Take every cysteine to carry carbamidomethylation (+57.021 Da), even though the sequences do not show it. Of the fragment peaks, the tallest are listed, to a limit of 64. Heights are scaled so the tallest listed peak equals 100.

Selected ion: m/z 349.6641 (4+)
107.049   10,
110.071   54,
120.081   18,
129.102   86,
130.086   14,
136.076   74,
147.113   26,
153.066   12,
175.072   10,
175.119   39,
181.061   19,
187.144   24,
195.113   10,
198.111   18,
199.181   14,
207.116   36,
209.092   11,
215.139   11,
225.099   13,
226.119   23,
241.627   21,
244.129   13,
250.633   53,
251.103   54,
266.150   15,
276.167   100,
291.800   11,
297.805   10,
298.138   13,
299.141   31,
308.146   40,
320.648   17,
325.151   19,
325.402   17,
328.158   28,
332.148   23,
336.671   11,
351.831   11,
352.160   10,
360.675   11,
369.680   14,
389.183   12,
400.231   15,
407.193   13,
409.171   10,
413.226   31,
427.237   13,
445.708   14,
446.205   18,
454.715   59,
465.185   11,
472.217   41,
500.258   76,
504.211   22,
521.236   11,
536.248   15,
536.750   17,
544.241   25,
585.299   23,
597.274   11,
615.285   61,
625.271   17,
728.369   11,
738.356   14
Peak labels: 276.167 y2, 500.258 y4, 136.076 imm(Y), 615.285 y5, 110.071 imm(H), 250.633 y4++, 308.146 y5++, 175.119 y1, 207.116 y3++, 299.141 y5-H2O++, 413.226 y3, 226.119 b2-H2O, 504.211 b4-NH3, 241.627 y4-H2O++, 198.111 y3-H2O++, 625.271 y10-H2O++, 407.193 b3, 244.129 b2, 225.099 SH internal, 389.183 b3-H2O, 728.369 y6, 597.274 y5-H2O, 521.236 b4
Sequence: KDYNM(ox)IDSHTR - 99%
Molecular formula: C57H90N18O21S
Monoisotopic mass: 1394.6249 Da
Precursor error: +1.7 ppm
Bonds covered: 9 of 10
Observed mass: 1394.627 Da

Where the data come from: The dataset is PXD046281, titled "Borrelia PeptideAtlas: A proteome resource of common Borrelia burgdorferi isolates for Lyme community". The biological source of the sample is Borreliella burgdorferi. Sample details: run type: fraction series; strain: B31-5A4; extract: total proteome, high pH reversed-phase fractionation; fraction: fraction 13.